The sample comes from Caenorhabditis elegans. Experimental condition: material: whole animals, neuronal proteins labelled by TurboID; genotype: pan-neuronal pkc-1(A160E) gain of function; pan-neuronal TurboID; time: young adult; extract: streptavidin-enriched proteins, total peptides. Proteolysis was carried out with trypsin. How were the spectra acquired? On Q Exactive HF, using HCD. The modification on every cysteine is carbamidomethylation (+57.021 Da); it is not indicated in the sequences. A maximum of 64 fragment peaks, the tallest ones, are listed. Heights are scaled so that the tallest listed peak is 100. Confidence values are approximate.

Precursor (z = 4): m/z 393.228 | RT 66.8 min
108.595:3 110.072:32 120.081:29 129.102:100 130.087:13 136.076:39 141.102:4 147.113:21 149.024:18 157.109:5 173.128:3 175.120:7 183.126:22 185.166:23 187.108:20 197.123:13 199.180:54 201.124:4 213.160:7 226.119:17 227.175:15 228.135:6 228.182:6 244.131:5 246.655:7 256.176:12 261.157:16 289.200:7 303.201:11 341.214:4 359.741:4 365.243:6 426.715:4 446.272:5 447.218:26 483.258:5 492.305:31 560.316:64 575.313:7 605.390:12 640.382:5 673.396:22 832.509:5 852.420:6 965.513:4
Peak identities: y1 = 147.113, y2 = 261.157, y4 = 447.218, y5 = 575.313, y7 = 852.420, y7^2+ = 426.715, y8 = 965.513, y8^2+ = 483.258, b2 = 256.176, b3^2+ = 197.123, b4 = 492.305, b4^2+ = 246.655, b5 = 605.390, b5^2+ = 303.201, b6^2+ = 359.741, b7 = 832.509, y1-H2O = 129.102, y1-NH3 = 130.087, y2-NH3 = 244.131, b2-NH3^2+ = 120.081, a2 = 228.182, a3 = 365.243, int. VI-CO = 185.166, int. IL-CO = 199.180, int. VI = 213.160, int. IL = 227.175, int. LN = 228.135, imm. H = 110.072, imm. Y = 136.076
Rank 1: RVHVILNYKGENK - almost certain, 99%
Mods: none
Elemental formula: C70H116N22O19
Matched intensity: 71%
Backbone bonds with an ion: 10 of 12
Species: Caenorhabditis elegans
Neutral mass: 1568.883 Da
Residues whose order the peaks leave open: R1-V2, G10-E11